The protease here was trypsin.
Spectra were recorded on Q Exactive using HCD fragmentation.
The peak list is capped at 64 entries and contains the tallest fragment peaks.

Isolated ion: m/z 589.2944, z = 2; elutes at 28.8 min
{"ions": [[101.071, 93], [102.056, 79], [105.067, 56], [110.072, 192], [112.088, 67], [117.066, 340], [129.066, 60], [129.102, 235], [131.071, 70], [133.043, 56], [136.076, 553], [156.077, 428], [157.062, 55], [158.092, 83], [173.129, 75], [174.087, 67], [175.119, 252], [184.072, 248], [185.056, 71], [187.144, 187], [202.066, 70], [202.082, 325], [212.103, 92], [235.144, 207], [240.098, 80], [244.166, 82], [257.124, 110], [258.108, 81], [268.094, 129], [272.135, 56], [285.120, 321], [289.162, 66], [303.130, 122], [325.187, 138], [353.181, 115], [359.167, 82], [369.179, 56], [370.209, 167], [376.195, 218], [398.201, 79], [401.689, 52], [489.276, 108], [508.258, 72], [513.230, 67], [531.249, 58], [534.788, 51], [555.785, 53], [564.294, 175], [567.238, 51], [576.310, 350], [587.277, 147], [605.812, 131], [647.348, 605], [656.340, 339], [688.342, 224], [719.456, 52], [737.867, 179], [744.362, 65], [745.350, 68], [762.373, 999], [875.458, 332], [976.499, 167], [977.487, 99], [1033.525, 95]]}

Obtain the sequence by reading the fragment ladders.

With m/z 589.2944 and charge 2+, the precursor has a neutral mass of 1176.574 Da.

The y ions, taken from the C-terminus, build up from water plus a proton (19.018):
y1 175.119: +156.101 = R
y2 289.162: +114.043 = N
y3 376.195: +87.033 = S
y4 489.276: +113.081 = L/I
y5 576.310: +87.034 = S
y6 647.348: +71.038 = A
y7 762.373: +115.025 = D
y8 875.458: +113.085 = L/I
y9 976.499: +101.041 = T
y10 1033.525: +57.026 = G
Spacing between the final y ion and MH+: 144.06 = S with the terminal +57.02

With a proton (1.007) as the starting point, the b ladder from the N-terminus reads:
b2 202.082: +201.075 = possibly N + S (order not shown)
b3 303.130: +101.048 = T
b5 531.249: +228.119 = possibly D + L/I, or E + V (order not shown)

Peptide: [Carbamidomethyl]-SGTIDASISNR | calculated mass: 1176.573 Da. The masses do not tell L from I, so that choice is not read from the ladders.

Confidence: fairly high
Interpreted peaks: 762.373 [y7], 647.348 [y6], 576.310 [y5], 117.066 [a1], 875.458 [y8], 202.082 [b2], 285.120 [b3-H2O], 175.119 [y1], 184.072 [b2-H2O], 376.195 [y3], 976.499 [y9], 303.130 [b3], 489.276 [y4], 1033.525 [y10], 158.092 [y1-NH3], 359.167 [y3-NH3], 398.201 [b4-H2O], 508.258 [y10-H2O(2+)], 745.350 [y7-NH3], 112.088 [imm. R-NH3], 174.087 [a2], 513.230 [b5-H2O], 289.162 [y2], 744.362 [y7-H2O], 531.249 [b5], 272.135 [y2-NH3]